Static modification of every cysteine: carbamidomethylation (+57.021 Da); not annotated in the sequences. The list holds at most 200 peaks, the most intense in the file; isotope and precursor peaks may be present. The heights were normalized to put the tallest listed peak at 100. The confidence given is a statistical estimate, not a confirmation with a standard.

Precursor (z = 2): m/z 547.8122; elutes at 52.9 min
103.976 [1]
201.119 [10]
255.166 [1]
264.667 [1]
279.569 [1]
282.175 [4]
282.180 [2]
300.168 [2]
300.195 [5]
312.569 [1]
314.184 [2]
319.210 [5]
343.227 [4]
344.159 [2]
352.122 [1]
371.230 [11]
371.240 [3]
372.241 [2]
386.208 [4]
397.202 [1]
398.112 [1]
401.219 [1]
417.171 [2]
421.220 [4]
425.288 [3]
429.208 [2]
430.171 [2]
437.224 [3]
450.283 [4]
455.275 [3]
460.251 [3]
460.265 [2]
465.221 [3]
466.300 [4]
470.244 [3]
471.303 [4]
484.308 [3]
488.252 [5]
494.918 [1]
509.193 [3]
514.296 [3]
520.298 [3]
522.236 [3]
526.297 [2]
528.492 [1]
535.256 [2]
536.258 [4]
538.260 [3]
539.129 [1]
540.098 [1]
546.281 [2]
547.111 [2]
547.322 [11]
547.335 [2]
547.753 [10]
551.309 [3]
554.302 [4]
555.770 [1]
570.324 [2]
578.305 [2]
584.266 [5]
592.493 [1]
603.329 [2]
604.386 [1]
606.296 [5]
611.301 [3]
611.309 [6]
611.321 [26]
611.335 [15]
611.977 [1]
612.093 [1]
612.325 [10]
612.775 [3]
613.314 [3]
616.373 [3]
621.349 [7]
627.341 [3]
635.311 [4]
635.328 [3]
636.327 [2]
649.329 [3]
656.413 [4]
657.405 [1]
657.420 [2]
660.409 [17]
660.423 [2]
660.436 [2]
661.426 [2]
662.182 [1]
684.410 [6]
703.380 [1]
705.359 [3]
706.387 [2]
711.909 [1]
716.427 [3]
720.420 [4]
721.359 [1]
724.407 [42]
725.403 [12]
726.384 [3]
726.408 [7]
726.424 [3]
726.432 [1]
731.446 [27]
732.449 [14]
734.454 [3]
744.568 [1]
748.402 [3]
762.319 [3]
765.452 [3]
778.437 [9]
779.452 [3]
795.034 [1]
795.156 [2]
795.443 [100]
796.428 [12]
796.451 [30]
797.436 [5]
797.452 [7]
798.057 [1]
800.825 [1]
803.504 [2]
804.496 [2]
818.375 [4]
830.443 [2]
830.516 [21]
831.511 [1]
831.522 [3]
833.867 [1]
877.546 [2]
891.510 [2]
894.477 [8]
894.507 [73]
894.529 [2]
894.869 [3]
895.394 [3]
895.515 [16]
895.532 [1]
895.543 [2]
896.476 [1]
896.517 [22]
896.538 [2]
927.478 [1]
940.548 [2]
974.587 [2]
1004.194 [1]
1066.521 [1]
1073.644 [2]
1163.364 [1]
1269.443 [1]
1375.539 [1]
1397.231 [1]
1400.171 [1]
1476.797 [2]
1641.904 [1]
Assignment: SIVAIGM[+15.9949]FLK
Confidence: 0.99
PTMs: oxidation on M7; Calculated mass: 1093.6206 Da; Precursor mass error: -9.8 ppm; Bonds covered: 5 of 9; From protein: DRTGG domain-containing protein (NEF87_001704, A0ABY6HSH7); Protein's organism: Candidatus Lokiarchaeum; Neutral mass: 1093.610 Da; Order not fixed by the main ion series: S1-I2, M7-K10
Peaks accounted for: [(795.443, "y7"), (894.507, "y8"), (724.407, "y6"), (796.451, "y7 13C"), (731.446, "y7-CH4SO"), (611.321, "y5"), (830.516, "y8-CH4SO"), (660.409, "y6-CH4SO"), (732.449, "y7-CH4SO 13C"), (547.322, "y5-CH4SO"), (371.230, "b4"), (201.119, "b2"), (797.452, "y7 13C2"), (300.195, "b3"), (554.302, "y4"), (466.300, "b5-H2O"), (484.308, "b5"), (831.522, "y8-CH4SO 13C"), (282.180, "b3-H2O")]

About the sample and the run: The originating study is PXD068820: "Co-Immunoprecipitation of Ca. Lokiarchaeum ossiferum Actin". Derived from Candidatus Lokiarchaeum ossiferum. Sample details: material: formaldehyde-crosslinked cell lysate; treatment: anti-Lokiactin antibody pull-down; extract: immunoprecipitation, on-bead digest. Enzyme used for proteolysis: trypsin. Acquired on timsTOF HT.